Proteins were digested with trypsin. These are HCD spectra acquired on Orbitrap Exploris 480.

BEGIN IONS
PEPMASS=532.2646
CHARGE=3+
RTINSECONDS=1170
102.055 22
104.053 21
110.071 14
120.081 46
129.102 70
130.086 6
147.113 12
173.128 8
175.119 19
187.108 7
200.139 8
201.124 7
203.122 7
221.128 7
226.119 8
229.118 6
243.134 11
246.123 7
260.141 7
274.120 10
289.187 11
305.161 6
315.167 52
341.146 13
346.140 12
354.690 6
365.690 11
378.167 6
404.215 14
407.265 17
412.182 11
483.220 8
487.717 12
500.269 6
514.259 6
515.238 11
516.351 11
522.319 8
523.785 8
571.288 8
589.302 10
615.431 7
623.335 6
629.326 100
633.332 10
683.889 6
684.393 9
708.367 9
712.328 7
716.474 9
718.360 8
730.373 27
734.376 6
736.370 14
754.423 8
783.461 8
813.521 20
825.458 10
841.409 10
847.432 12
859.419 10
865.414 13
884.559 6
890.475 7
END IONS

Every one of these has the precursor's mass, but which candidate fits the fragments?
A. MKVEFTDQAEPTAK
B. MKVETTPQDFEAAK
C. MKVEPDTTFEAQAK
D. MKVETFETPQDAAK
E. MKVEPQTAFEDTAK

D

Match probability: 0.99
What each peak is:
629.326,y6
129.102,y1-H2O
315.167,y6^2+
120.081,Imm-F
730.373,y7
102.055,Imm-E
104.053,Imm-M
736.370,b6
404.215,y4
865.414,b7
341.146,internal PQD
147.113,y1
412.182,internal PQDA
289.187,y3
365.690,y7^2+
589.302,b5
841.409,y8-H2O
859.419,y8
483.220,internal PQDAA
226.119,internal PQ
571.288,b5-H2O
200.139,y2-H2O
718.360,b6-H2O
260.141,b2
201.124,y2-NH3
229.118,internal VE
130.086,y1-NH3
378.167,internal ETF
514.259,y5-H2O